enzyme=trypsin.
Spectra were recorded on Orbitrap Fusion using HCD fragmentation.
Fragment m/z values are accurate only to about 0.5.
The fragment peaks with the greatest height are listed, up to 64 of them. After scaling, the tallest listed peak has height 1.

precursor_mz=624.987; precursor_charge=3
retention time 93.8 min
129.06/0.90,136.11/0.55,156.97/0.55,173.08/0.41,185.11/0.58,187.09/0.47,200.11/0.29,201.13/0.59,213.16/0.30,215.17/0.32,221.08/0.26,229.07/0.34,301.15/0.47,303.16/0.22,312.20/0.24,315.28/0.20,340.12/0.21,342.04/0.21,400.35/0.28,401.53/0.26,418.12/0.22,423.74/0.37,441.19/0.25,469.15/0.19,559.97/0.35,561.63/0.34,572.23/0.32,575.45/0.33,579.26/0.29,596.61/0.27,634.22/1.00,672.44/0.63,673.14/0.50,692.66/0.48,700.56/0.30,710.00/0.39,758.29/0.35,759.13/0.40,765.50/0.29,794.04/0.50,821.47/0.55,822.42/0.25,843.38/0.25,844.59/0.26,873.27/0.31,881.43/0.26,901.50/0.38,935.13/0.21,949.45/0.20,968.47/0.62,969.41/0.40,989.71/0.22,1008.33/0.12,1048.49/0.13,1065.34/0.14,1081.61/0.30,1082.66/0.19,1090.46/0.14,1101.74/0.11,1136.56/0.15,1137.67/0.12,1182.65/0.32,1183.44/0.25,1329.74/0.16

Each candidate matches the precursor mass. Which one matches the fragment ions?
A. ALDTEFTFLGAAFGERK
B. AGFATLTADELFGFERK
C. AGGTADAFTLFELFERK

AGGTADAFTLFELFERK, choice C.

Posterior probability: 0.99
Peak assignments: 303.16 y2; 579.26 y4; 821.47 y6; 968.47 y7; 1081.61 y8; 1182.65 y9; 1329.74 y10; 758.29 y12 2+; 794.04 y13 2+; 844.59 y14 2+; 873.27 y15 2+; 901.50 y16 2+; 129.06 b2; 340.12 b5-H2O; 822.42 y6 isotope; 969.41 y7 isotope; 1082.66 y8 isotope